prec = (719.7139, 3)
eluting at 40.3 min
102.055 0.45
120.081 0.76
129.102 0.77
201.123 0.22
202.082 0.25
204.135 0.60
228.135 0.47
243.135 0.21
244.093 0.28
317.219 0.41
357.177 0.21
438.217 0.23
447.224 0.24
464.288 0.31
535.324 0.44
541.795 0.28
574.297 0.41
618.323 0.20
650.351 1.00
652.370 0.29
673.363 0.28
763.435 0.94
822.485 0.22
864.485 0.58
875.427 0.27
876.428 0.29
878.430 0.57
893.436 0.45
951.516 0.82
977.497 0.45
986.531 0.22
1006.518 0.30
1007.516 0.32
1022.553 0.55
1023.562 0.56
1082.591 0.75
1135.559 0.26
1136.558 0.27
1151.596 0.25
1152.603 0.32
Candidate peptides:
1) VKNEFSTSLEASTIDAFIGK 90%
PTMs: none | Chemical formula: C96H153N23O33 | Precursor mass error: +9.1 ppm | Observed mass: 2156.120 Da
Annotated peaks:
650.35	y6
763.44	y7
951.52	y9
129.10	y1-H2O
120.08	immonium F
204.14	y2
864.49	y8
1023.56	y10 iso1
1022.55	y10
977.50	b18^2
893.44	b8
102.06	immonium E
535.32	y5
317.22	y3
1007.52	b9 iso1
1152.60	y11 iso1
464.29	y4
1006.52	b9
876.43	b8-H2O iso1
244.09	internal NE
1136.56	b10 iso1
875.43	b8-H2O
1135.56	b10
1151.60	y11
447.22	b8^2
438.22	b8-H2O^2
201.12	internal SL
243.14	internal LE
618.32	b5

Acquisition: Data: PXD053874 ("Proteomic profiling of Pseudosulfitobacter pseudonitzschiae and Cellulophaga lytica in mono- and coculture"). Organisms in this study: Cellulophaga lytica and Pseudosulfitobacter pseudonitzschiae. Conditions of this sample: material: cells from agar colonies; medium: RMAR agar (1.2% agar). Protein cleavage by trypsin. Fragment spectra were generated by HCD and measured on Orbitrap Exploris 480.